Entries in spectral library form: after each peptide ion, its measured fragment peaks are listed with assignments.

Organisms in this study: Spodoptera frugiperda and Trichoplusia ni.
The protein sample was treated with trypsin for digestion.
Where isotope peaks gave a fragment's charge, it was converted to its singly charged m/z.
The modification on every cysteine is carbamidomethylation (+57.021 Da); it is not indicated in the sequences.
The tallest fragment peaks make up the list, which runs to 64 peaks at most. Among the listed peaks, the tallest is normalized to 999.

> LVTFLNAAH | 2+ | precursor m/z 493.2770
110.072	312	imm. H
120.081	467	imm. F
129.103	163	?
130.087	112	?
136.076	106	?
141.103	54	?
145.097	429	?
147.113	173	?
156.077	684	y1
157.134	64	?
158.093	40	internal NA-28
159.092	56	?
173.092	174	?
173.128	42	internal VT-28
174.055	31	?
175.087	57	?
175.119	174	?
177.102	50	?
183.056	69	?
183.113	29	internal VT-18
183.149	44	?
185.165	999	a2
186.088	54	internal NA
197.129	28	?
199.181	40	?
201.124	87	internal VT
207.113	37	?
209.104	40	y2-18
213.160	287	b2
219.150	40	?
221.129	288	internal TF-28
227.114	223	y2
228.135	74	internal LN
231.114	35	internal TF-18
233.165	106	internal FL-28
249.124	135	internal TF
261.160	72	internal FL
262.085	52	?
294.181	82	?
296.198	52	b3-18
298.151	109	y3
299.173	88	internal LNA
311.173	50	?
314.207	39	b3
362.208	33	internal TFL
375.207	34	?
409.154	30	?
412.194	160	y4
441.252	46	?
482.286	95	?
500.284	29	?
524.287	30	?
525.279	201	y5
547.288	61	?
588.290	30	?
638.330	79	?
669.335	53	?
672.347	76	y6
702.329	72	?
751.416	113	?
773.395	139	y7
815.417	47	?
822.452	34	?
1059.578	114	?
ID confidence: 0.99

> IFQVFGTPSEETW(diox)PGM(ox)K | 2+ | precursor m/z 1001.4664
120.081	375	imm. F
129.102	74	y1-18
136.076	59	?
147.113	68	y1
165.102	51	?
169.134	111	?
171.113	67	?
175.119	88	?
182.129	51	?
183.113	100	?
197.129	56	?
200.139	221	internal QV-28
210.123	53	?
219.149	57	internal VF-28
228.134	188	internal QV
232.140	91	?
233.165	393	a2
247.144	104	internal VF
261.160	449	b2
276.134	540	internal FQ
278.186	51	?
288.134	66	?
294.148	59	y2
302.117	62	internal PGM(ox)
314.133	53	internal PSE
320.126	49	internal TW(diox)
351.170	53	y3
358.177	133	?
360.226	63	?
375.202	256	internal FQV
384.224	532	y4-64
389.218	999	b3
415.192	60	?
443.177	113	internal PSEE
443.267	60	?
448.222	628	y4
460.291	51	a4
488.288	132	b4
491.265	60	?
498.236	61	?
526.213	62	?
544.229	51	internal PSEET
561.252	65	?
585.266	184	?
602.294	84	y5-64
649.262	88	y5-17
666.286	72	y5
703.342	118	y6-64
734.296	60	?
744.279	77	?
762.292	146	internal PSEETW(diox)
767.338	87	y6
832.382	77	y7-64
896.383	50	y7
961.426	51	y8-64
1049.433	62	?
1145.510	641	y10-64
1209.511	369	y10
1285.565	74	?
1303.579	247	y12-64
1367.584	142	y12
1432.637	58	?
1450.647	194	y13-64
1514.651	109	y13
ID confidence: 0.90